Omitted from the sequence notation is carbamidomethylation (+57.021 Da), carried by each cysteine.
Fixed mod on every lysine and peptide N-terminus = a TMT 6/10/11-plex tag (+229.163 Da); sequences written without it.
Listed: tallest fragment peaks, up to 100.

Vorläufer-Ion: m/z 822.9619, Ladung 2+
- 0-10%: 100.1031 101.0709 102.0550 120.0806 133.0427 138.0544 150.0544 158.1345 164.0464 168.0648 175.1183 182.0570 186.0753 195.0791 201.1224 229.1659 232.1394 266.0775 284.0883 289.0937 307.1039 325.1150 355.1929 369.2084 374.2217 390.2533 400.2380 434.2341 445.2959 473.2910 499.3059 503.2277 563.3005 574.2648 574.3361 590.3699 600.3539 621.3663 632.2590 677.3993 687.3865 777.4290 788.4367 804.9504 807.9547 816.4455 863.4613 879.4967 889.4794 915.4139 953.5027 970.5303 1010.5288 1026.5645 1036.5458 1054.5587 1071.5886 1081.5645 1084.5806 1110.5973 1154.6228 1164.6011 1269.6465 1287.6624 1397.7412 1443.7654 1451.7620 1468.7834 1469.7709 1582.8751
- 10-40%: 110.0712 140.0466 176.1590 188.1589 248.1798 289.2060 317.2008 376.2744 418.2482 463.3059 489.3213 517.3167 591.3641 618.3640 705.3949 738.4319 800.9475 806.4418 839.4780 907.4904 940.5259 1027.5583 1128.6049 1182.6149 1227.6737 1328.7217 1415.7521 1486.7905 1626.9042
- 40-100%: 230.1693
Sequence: STVTSTTFQSK (prob. 99%)
Monoisotopic mass: 1643.9136 Da
Matched intensity: 62%
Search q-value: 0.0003
Order not shown by the fragments: none
Peak labels: imm(Q) (101.0709), imm(F) (120.0806), int. TV (201.1224), cleaved tag (230.1693), a1 (289.2060), b1 (317.2008), y1 (376.2744), a2 (390.2533), b2-H2O (400.2380), b2 (418.2482), y2-H2O (445.2959), y2 (463.3059), a3 (489.3213), b3-H2O (499.3059), b3 (517.3167), y3-NH3 (574.3361), a4 (590.3699), y3 (591.3641), b4-H2O (600.3539), b4 (618.3640), a5 (677.3993), b5-H2O (687.3865), b5 (705.3949), y4 (738.4319), b6-H2O (788.4367), b6 (806.4418), y5 (839.4780), a7 (879.4967), b7-H2O (889.4794), b7 (907.4904), y6 (940.5259), y7-NH3 (1010.5288), a8 (1026.5645), y7 (1027.5583), b8-H2O (1036.5458), b8 (1054.5587), y8-H2O (1110.5973), y8 (1128.6049), a9 (1154.6228), b9-H2O (1164.6011), b9 (1182.6149), y9 (1227.6737), b10 (1269.6465), y10 (1328.7217)

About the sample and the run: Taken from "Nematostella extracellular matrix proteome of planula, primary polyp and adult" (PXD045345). Origin (species): Nematostella vectensis. Sample conditions: material: decellularized mesoglea (extracellular matrix). Protein digestion was performed with trypsin. Instrument used: Q Exactive.